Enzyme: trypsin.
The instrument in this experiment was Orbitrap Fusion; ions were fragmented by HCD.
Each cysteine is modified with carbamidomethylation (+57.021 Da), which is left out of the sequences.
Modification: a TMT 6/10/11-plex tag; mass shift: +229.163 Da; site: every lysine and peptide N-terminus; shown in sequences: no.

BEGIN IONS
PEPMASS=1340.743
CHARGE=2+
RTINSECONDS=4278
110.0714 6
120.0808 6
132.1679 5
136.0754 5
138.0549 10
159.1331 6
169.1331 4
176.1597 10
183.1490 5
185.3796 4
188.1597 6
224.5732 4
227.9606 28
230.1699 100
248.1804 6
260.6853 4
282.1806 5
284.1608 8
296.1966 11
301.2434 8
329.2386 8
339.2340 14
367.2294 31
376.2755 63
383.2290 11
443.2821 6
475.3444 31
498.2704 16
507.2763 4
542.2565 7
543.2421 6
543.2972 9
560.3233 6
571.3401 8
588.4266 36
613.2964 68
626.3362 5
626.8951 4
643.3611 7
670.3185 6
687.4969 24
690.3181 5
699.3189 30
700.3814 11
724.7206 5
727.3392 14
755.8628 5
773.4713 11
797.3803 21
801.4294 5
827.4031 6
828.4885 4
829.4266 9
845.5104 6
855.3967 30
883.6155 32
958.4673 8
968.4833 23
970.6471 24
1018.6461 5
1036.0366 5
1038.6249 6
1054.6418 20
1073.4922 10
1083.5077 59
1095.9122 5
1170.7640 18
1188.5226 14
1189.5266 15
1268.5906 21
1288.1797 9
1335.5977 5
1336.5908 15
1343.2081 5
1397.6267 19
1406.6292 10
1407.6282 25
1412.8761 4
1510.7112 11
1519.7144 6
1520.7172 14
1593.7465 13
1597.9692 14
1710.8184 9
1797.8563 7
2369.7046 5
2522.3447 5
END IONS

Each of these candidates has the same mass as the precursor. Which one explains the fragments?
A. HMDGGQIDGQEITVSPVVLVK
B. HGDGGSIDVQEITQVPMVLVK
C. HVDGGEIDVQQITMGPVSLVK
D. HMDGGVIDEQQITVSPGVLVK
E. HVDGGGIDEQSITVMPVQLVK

Option A. A count of matched b and y ions gives 24 for A, 5 for B, 4 for C, 10 for D and 4 for E.

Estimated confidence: high, 99%
Annotation: 230.17 -> tag ion, 613.30 -> b(3), 376.28 -> y(1), 1083.51 -> b(8), 588.43 -> y(3), 883.62 -> y(6), 475.34 -> y(2), 367.23 -> b(1), 699.32 -> b(11)++, 855.40 -> b(6), 970.65 -> y(7), 687.50 -> y(4), 968.48 -> b(7), 797.38 -> b(13)-H2O++, 1268.59 -> b(10), 1397.63 -> b(11), 1170.76 -> y(9), 498.27 -> b(2), 339.23 -> a(1), 727.34 -> b(5), 1597.97 -> y(13), 1593.75 -> b(13)-H2O, 383.23 -> VSPV internal, 1510.71 -> b(12), 296.20 -> PVV internal, 1710.82 -> b(14), 284.16 -> VSP internal, 1797.86 -> b(15), 110.07 -> imm. H, 670.32 -> b(4), 827.40 -> a(6), 755.86 -> b(12)++, 690.32 -> b(11)-H2O++, 1412.88 -> y(11)